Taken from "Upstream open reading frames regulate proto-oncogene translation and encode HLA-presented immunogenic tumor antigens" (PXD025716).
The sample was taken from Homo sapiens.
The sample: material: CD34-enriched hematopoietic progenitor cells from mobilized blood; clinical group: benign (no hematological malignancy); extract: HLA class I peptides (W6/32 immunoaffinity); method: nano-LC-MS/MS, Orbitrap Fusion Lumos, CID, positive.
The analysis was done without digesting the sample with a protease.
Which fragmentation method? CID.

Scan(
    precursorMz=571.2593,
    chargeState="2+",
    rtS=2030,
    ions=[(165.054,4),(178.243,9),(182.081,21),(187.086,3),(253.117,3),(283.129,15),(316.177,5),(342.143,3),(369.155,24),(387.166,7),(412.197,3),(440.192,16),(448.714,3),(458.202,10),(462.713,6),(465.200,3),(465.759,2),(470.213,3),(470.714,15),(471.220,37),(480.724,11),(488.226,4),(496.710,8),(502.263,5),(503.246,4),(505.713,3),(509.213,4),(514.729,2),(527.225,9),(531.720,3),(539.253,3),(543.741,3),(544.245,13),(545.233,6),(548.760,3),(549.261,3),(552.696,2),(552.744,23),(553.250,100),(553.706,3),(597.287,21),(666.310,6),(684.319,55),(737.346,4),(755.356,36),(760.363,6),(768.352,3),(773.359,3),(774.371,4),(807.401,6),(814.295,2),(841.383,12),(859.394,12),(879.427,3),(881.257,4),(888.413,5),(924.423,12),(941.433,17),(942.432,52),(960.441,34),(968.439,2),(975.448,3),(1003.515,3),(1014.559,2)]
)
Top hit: EAWASKDATY
Probability correct: 0.99
Modified residues: none
Precursor mass error: -4.1 ppm
Matched intensity: 58%
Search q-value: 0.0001
Protein match: DNA replication licensing factor MCM7 (MCM7, P33993)
Location: 591-600
Taxon: Homo sapiens
Precursor neutral mass: 1140.504 Da
Order taken from the database: E1-A2, K6-A8
What each peak is: 182.081 y1; 283.129 y2; 369.155 b3-H2O; 387.166 b3; 440.192 b4-H2O; 458.202 b4; 462.713 y8-NH3++; 471.220 y8++; 480.724 b9++; 527.225 b5-H2O; 545.233 b5; 597.287 y5; 666.310 y6-H2O; 684.319 y6; 737.346 y7-H2O; 755.356 y7; 841.383 b8-H2O; 859.394 b8; 941.433 y8; 942.432 b9-H2O; 960.441 b9